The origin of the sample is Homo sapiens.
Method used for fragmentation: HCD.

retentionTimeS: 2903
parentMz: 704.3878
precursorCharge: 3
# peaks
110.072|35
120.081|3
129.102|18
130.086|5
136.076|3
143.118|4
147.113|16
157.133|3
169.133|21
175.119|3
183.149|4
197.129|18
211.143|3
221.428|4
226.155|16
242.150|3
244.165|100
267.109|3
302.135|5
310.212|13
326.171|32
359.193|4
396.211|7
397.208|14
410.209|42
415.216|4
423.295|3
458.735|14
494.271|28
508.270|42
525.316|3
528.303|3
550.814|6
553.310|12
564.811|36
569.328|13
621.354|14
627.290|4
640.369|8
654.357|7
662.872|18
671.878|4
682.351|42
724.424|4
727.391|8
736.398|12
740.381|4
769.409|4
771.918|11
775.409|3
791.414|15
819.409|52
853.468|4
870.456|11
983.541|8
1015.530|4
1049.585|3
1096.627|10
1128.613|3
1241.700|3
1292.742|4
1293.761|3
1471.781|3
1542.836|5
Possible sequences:
1) RVAPEEHPVLLTEAPLN[+0.9840]PK (firm)
Mods: deamidation on N17
Formula: C95H155N25O29
Mass error: -0.3 ppm
Matched intensity: 89%
Precursor neutral mass: 2110.142 Da
Order not fixed by the main ion series: R1-E5, P15-L16
Peaks accounted for:
147.113 y_1
244.165 y_2
359.193 y_3
569.328 y_5
640.369 y_6
769.409 y_7
870.456 y_8
983.541 y_9
1096.627 y_10
1292.742 y_12
553.310 b_5
682.351 b_6
819.409 b_7
410.209 b_7^2+
458.735 b_8^2+
1015.530 b_9
508.270 b_9^2+
1128.613 b_10
564.811 b_10^2+
1241.700 b_11
621.354 b_11^2+
671.878 b_12^2+
1471.781 b_13
736.398 b_13^2+
1542.836 b_14
771.918 b_14^2+
129.102 y_1-18
130.086 y_1-17
226.155 y_2-18
120.081 b_2-17^2+
662.872 b_12-18^2+
727.391 b_13-18^2+
525.316 a_5
654.357 a_6
791.414 a_7
169.133 internal PV-28
183.149 internal PL-28
197.129 internal PV
211.143 internal PL
267.109 internal EH
302.135 internal TEA
310.212 internal PVL
326.171 internal PLN[+0.9840]
397.208 internal VAPE
415.216 internal LTEA
423.295 internal PVLL
110.072 H immonium